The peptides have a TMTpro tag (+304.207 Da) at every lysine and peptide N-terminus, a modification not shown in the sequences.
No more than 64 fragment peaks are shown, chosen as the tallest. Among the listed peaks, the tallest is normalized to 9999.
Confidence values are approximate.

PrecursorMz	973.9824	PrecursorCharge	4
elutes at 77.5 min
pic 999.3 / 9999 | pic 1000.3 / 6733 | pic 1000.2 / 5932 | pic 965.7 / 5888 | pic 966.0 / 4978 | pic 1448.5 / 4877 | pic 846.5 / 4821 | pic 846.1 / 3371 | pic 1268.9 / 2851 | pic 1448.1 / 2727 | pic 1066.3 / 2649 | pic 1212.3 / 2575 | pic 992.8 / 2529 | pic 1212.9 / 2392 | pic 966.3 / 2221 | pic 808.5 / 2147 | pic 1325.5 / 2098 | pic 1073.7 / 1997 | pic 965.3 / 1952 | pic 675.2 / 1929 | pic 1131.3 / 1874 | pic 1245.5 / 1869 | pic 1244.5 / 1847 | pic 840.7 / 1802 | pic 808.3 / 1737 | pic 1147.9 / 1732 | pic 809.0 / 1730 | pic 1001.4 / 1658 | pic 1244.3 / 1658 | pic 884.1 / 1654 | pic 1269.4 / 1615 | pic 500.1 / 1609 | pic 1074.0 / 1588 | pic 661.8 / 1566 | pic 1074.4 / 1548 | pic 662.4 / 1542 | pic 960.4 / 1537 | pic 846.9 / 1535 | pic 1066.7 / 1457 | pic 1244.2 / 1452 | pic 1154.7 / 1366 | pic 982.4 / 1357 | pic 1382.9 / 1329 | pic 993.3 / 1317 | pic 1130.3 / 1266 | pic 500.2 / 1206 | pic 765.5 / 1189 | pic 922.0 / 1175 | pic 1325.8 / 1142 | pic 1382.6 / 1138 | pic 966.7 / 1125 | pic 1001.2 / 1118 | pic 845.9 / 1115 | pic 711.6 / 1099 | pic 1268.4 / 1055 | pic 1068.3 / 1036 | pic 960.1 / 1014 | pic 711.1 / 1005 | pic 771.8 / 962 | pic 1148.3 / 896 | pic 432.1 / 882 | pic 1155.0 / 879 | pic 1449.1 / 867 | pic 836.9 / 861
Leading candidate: ADN[+0.9840]NFNKEQQNAFYEILNMPNLNEEQR
Conf.: 20%
Alternative assignments: ADNN[+0.9840]FNKEQQNAFYEILNMPNLNEEQR [20%]; ADNNFN[+0.9840]KEQQNAFYEILNMPNLNEEQR [20%]; ADNNFNKEQQN[+0.9840]AFYEILNMPNLNEEQR [10%]; none of these [30%]
Observed mass: 3891.900 Da
Assigned peaks for the first candidate: {"432.1": "y3", "500.2": "y8++", "675.2": "y5", "771.8": "b8++", "999.3": "y8", "1000.2": "y8 isotope", "1066.3": "b13++", "1130.3": "y9", "1147.9": "b14++", "1212.3": "b15++", "1244.5": "y10", "1268.9": "b16++", "1325.5": "b17++", "1382.6": "b18++"}

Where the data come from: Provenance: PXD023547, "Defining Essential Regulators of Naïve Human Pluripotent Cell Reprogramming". Organism(s): Homo sapiens. Recorded for this sample: material: pluripotent stem cell chromatin; extract: anti-PCGF3+5 chromatin immunoprecipitation (RIME). Peptides were generated by digestion with trypsin. Spectra were recorded on Orbitrap Fusion Lumos using CID fragmentation. Fragment tolerance: 0.5 m/z.